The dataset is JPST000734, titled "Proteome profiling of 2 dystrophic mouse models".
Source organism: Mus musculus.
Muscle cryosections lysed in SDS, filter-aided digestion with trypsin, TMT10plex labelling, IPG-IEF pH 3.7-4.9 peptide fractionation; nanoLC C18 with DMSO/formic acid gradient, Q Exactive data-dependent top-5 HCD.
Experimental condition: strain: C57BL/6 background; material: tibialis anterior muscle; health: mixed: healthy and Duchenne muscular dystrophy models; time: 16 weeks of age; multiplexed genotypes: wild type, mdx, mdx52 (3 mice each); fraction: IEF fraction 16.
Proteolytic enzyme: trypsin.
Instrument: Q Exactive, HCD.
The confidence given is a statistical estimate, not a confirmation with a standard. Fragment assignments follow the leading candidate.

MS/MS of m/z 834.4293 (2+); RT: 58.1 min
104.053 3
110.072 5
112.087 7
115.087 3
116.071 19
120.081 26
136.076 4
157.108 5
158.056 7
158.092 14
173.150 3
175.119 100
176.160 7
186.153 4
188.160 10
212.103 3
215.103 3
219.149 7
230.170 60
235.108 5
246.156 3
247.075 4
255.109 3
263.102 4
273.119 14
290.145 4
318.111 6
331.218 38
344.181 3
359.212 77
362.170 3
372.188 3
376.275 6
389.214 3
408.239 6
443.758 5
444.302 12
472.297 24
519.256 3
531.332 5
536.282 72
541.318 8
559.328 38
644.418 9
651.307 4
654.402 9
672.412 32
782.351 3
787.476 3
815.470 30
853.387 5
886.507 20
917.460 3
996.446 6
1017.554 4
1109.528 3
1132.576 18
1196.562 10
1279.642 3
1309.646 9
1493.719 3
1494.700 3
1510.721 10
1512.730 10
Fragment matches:
- 175.119: y1
- 359.212: b1
- 536.282: y4
- 230.170: whole tag
- 559.328: b3
- 331.218: a1
- 672.412: b4
- 815.470: b5
- 120.081: immonium F
- 472.297: b2
- 886.507: b6
- 1132.576: b8
- 273.119: y2-NH3
- 158.092: y1-NH3
- 444.302: a2
- 1196.562: y10
- 654.402: b4-H2O
- 1309.646: y11
- 644.418: a4
- 541.318: b3-H2O
- 112.087: immonium R-NH3
- 318.111: internal AMD
- 996.446: y8
- 853.387: y7
- 235.108: internal DF-CO
- 531.332: a3
- 157.108: y1-H2O
- 247.075: internal MD
- 290.145: y2
- 651.307: y5
- 263.102: internal DF
- 1017.554: b7
- 104.053: immonium M
- 519.256: y4-NH3
- 362.170: internal DFV
- 1109.528: y9
- 344.181: internal SLE(me)
- 782.351: y6
- 389.214: y3
- 787.476: a5
- 215.103: internal E(me)A
- 372.188: y3-NH3
- 1279.642: b9
Candidate: (tmt)-EISLE(me)AMDFVDR, 90%
Formula: C70[13C]4H119N16[15N]O24S; Mass error: +0.1 ppm; Backbone bonds with an ion: 11 of 11; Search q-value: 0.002